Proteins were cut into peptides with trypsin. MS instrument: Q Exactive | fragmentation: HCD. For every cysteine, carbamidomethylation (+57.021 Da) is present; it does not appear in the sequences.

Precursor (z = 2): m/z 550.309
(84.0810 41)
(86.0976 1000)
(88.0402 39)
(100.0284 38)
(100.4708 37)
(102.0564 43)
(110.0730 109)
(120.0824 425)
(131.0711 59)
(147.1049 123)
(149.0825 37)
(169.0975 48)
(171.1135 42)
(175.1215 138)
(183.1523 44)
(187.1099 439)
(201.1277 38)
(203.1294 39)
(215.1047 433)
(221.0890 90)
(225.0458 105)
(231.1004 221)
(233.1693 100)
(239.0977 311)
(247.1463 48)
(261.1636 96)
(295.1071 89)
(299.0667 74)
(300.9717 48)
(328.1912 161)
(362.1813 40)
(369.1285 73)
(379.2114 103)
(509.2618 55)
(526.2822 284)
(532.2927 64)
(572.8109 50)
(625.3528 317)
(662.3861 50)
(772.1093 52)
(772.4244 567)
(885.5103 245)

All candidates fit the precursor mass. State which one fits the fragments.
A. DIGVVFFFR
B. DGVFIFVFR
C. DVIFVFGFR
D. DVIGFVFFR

Candidate C, DVIFVFGFR. Totals of matched b and y ions: 1 for A, 1 for B, 8 for C and 5 for D.

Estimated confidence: 0.99
Matched peaks:
imm. L/I	86.0976
a1	88.0402
imm. F	120.0824
y1	175.1215
a2	187.1099
b2	215.1047
internal-IF-CO	233.1693
internal-FV	247.1463
internal-IF	261.1636
b3	328.1912
y3	379.2114
y4-NH3	509.2618
y4	526.2822
y5	625.3528
y6	772.4244
y7	885.5103